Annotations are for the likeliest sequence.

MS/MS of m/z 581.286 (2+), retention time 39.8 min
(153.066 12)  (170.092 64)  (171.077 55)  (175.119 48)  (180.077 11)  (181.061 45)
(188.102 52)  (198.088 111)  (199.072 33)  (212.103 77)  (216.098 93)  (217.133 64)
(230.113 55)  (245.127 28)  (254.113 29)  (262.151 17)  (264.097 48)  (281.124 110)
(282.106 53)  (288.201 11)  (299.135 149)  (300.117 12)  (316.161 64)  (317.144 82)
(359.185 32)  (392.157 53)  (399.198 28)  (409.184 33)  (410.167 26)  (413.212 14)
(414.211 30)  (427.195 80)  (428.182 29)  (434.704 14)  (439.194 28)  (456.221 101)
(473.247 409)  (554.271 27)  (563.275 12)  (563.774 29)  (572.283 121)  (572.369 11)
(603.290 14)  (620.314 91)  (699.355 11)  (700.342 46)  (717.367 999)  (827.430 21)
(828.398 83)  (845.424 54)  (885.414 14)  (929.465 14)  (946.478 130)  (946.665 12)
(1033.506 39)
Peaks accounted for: {"y1": 175.119, "a2": 188.102, "b2-18": 198.088, "b2-17": 199.072, "int. PN": 212.103, "b2": 216.098, "int. TQ": 230.113, "y2-17": 245.127, "y2": 262.151, "b3-18": 299.135, "b3-17": 300.117, "b3": 317.144, "y6(2+)": 359.185, "y7-18(2+)": 414.211, "b4-18": 427.195, "b4-17": 428.182, "y4-17": 456.221, "y4": 473.247, "prec-18(2+)": 572.283, "y5-17": 603.290, "y5": 620.314, "y6-18": 699.355, "y6-17": 700.342, "y6": 717.367, "y7-17": 828.398, "y7": 845.424, "y8": 946.478, "y9": 1033.506}
Likeliest peptide: QSTQPFPNSR (prob. 99%)
Modifications: none
Formula: C49H76N16O17
Backbone bonds with an ion: 8 of 9
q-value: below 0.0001
Protein match: Phosphomethylpyrimidine synthase (thiC, Q9HUJ2)
Precursor neutral mass: 1160.557 Da
Order not shown by the fragments: P7-N8

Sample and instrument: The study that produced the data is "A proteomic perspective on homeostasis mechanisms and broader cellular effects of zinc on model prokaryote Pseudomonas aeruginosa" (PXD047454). The sample is from Pseudomonas aeruginosa PAO1. Sample conditions: material: cells; medium: M9 minimal medium; time: 16 h (mid-log phase). Digest: trypsin. Analysis was carried out on Q Exactive.